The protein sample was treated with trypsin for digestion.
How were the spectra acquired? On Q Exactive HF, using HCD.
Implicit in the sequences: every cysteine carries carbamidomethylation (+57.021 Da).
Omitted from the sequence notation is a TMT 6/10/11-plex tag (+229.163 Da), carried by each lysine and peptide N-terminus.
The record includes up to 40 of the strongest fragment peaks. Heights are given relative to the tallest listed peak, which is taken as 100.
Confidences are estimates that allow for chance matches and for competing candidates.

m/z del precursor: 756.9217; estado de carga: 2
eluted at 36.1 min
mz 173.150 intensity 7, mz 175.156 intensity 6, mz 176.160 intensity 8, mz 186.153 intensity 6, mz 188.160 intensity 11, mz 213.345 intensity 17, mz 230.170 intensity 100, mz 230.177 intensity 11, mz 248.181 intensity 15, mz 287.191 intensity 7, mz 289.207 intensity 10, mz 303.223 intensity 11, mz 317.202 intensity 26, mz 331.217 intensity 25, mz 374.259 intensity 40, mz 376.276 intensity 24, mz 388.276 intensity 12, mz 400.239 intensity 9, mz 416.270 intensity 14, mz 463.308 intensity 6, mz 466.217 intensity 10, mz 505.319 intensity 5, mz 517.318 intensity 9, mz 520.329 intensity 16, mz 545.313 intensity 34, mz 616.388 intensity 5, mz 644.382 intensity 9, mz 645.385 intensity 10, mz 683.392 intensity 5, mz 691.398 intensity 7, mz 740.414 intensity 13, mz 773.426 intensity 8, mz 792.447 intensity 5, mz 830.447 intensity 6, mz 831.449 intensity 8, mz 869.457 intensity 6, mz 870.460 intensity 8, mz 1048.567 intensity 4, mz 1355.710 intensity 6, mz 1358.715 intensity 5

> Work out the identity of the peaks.
y1 376.276, y2 463.308, y3 520.329, y4 683.392, y5 740.414, y6 869.457, b1 317.202, b2 416.270, b3 545.313, b4 644.382, b5 773.426, b6 830.447, a1 289.207, a2 388.276, a3 517.318, a4 616.388, whole tag 230.170

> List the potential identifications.
SVEVEGYGSK 99%

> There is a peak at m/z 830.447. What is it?
The ion observed at m/z 830.447 is b6. It represents the first 6 residues (SVEVEG), charge 1+.

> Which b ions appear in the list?
b1, b2, b3, b4, b5 and b6.